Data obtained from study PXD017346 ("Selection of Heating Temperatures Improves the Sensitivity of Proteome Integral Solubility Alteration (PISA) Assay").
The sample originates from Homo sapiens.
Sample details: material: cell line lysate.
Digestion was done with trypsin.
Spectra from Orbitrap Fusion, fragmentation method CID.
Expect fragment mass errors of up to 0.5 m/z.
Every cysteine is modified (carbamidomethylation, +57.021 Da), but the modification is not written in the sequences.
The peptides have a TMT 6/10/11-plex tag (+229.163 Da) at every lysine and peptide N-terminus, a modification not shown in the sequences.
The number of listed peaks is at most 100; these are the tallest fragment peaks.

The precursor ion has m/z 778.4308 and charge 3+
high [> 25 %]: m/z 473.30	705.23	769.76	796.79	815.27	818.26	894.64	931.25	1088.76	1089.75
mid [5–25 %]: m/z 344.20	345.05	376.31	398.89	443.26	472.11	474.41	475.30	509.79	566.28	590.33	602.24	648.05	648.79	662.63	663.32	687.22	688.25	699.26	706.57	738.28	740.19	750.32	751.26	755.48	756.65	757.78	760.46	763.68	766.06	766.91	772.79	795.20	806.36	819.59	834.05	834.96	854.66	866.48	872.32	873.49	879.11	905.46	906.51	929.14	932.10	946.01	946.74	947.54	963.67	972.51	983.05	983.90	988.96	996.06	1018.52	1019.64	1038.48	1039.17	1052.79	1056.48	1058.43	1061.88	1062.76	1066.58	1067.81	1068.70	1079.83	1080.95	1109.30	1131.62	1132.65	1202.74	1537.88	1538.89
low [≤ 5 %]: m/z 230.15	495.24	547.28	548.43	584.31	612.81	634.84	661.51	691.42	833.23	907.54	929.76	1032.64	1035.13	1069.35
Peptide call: NVFDEAILAALEPPEPK, carrying a sodium ion in place of a proton (+21.982 Da) at an undetermined site
Confidence: 0.90
Close rivals: -
Source protein: Cell division control protein 42 homolog (CDC42, P60953) | Protein positions: 167-183
Peak annotations: 344.20 b1+ | 376.31 y1+ | 398.89 y5++ | 443.26 b2+ | 473.30 y2+ | 474.41 y2+ iso1 | 509.79 b7++ | 566.28 y8++ or b8++ | 584.31 y3-H2O+ | 590.33 b3+ | 705.23 b4+ | 750.32 y12++ | 760.46 b12-H2O++ | 769.76 b12++ | 772.79 parent-H2O+++ | 815.27 y13++ | 818.26 b13++ | 866.48 b14++ | 905.46 b6+ | 906.51 b6+ iso1 | 931.25 b15++ | 946.01 y15++ | 1018.52 b7+ | 1019.64 b7+ iso1 | 1131.62 y8+ or b8+ | 1537.88 b12+ | 1538.89 b12+ iso1